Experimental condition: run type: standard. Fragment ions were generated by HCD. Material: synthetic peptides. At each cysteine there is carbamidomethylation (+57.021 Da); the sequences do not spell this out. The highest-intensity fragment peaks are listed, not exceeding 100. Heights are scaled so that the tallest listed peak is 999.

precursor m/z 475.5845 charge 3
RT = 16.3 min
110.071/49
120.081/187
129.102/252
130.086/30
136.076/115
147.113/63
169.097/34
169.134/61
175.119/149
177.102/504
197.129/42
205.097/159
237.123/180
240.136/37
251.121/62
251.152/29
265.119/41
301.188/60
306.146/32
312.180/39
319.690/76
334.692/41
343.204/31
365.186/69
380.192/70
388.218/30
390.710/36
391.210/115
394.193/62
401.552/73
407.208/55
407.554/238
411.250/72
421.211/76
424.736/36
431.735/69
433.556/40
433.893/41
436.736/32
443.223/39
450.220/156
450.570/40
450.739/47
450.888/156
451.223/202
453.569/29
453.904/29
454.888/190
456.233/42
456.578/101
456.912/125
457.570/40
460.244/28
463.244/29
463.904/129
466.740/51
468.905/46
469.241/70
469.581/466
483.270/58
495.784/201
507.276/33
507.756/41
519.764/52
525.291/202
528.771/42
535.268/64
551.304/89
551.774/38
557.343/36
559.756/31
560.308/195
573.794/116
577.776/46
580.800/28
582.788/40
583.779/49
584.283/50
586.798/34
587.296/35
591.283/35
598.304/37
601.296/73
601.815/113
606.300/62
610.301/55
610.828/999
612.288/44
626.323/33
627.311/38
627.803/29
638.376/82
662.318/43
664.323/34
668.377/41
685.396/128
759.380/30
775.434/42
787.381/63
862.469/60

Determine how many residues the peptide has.
Residues: 12.

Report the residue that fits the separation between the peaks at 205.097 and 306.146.
It works out to 101.049, which fits threonine (T) (residue mass 101.048).

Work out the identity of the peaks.
- y1 +R, 175.119
- y2 +H, 312.180
- y3 +V, 411.250
- y4 +N, 525.291
- y5 +L, 638.376
- y5++, 319.690
- y6 +H, 775.434
- y6++, 388.218
- y7 +S, 862.469
- y7++, 431.735
- y8++ +K, 495.784
- y9++ +E, 560.308
- y10++ +T, 610.828
- y10+++, 407.554
- y11+++ +F, 456.578
- b2 +GF, 205.097
- b3 +T, 306.146
- b7, 787.381
- b7++, 394.193
- b8++ +L, 450.739
- b9++ +N, 507.756
- y9-H2O++, 551.304
- y10-H2O++, 601.815
- a2, 177.102
- a7, 759.380
- parent-H2O+++, 469.581
- int. HL, 251.152
- Imm-H, 110.071
- Imm-F, 120.081
- y11+++ 13C, 456.912

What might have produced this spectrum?
#1 GFTEKSHLNVHR (0.99)